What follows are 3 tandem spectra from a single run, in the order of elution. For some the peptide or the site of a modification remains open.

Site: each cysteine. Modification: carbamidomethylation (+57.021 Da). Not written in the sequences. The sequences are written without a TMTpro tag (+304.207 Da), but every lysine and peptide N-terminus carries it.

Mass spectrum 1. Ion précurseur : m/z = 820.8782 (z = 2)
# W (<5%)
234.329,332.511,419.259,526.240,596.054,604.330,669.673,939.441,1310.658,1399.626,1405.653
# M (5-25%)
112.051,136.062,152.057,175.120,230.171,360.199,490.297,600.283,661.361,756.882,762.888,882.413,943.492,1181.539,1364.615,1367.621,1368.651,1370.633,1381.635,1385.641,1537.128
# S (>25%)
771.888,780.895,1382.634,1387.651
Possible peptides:
1. GGAGGGPGGAGGGS(+79.97)GQR - high
Matched intensity: 43%
Backbone bonds with an ion: 7 of 16
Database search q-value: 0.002
Source protein: Phosphofurin acidic cluster sorting protein 1 (PACS1, Q6VY07)
Taxon: Homo sapiens
Ions assigned:
- y1, 175.12
- y3, 360.20
- b2, 419.26
- b3, 490.30
- b5, 604.33
- b6, 661.36
- b10, 943.49
- y7-H3PO4, 600.28
- y11-H3PO4, 882.41
- y12-H3PO4, 939.44
- y16-H3PO4, 1181.54
- b16-H3PO4, 1368.65
- precursor-H3PO4++, 771.89

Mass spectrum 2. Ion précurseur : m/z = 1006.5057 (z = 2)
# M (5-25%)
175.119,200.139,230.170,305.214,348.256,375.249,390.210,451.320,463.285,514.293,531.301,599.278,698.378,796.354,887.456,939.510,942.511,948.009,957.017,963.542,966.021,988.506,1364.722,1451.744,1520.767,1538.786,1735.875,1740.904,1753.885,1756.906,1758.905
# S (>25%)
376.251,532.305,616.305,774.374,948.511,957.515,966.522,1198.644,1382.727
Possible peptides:
1. ASS(+79.97)PSPLTIGTPESQR - high
Matched intensity: 56%
Backbone bonds with an ion: 10 of 15
Source protein: mRNA-decapping enzyme 1A (DCP1A, Q9NPI6)
Taxon: Homo sapiens
Ions assigned:
- y1, 175.12
- y3, 390.21
- y5, 616.31
- y7, 774.37
- y8, 887.46
- y9, 988.51
- y11, 1198.64
- y13, 1382.73
- b1, 376.25
- b2, 463.29
- y5-NH3, 599.28
- y13-H2O, 1364.72
- y14-H3PO4, 1451.74
- y15-H3PO4, 1538.79
- b3-H3PO4, 532.31
- b5-H2O, 796.35
- a1, 348.26
- precursor-H3PO4++, 957.52
- whole tag, 305.21

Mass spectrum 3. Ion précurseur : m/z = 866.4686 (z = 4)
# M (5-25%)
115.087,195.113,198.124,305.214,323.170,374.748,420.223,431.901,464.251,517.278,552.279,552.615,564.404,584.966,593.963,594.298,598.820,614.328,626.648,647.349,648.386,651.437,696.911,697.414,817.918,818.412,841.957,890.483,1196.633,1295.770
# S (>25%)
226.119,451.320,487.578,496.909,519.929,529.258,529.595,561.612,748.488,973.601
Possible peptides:
1. VISHDRDS(+79.97)PPPPPPPPPPPQPQPSLK - medium
2. VIS(+79.97)HDRDSPPPPPPPPPPPQPQPSLK - very low
Source protein: Protein virilizer homolog (VIRMA, Q69YN4)
Taxon: Homo sapiens
Ions assigned, assuming the first:
- y1, 451.32
- y2, 564.40
- y3, 651.44
- y4, 748.49
- y4++, 374.75
- y6, 973.60
- y9, 1295.77
- y9++, 648.39
- y10++, 696.91
- b10+++, 496.91
- b11+++, 529.26
- b12+++, 561.61
- b13+++, 593.96
- b8-H3PO4, 1196.63
- b8-H3PO4++, 598.82
- b9-H3PO4++, 647.35
- internal-PP, 195.11
- internal-PQ-CO, 198.12
- internal-PQ, 226.12
- internal-PPQ, 323.17
- internal-PPPQ, 420.22
- internal-PPPPQ, 517.28
- internal-PPPPPQ, 614.33
- whole tag, 305.21
- b11+++ 13C, 529.60
- b13+++ 13C, 594.30
- y10++ 13C, 697.41

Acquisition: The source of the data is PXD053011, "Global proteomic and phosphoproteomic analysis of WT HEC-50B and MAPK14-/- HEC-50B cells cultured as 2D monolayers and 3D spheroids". The sample comes from Homo sapiens. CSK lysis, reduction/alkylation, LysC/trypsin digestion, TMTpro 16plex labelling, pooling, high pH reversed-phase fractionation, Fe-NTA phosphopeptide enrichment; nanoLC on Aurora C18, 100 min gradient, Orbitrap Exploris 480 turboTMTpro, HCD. The sample: strain: HEC-50B; material: cells; time: 12 days culture; extract: phosphopeptides (Fe-NTA enrichment); mixed conditions: wild type and MAPK14 knockout, 2D monolayer and 3D spheroid; fraction: 1. Cleavage enzyme: trypsin. Note that the data were acquired on Orbitrap Exploris 480 with HCD fragmentation.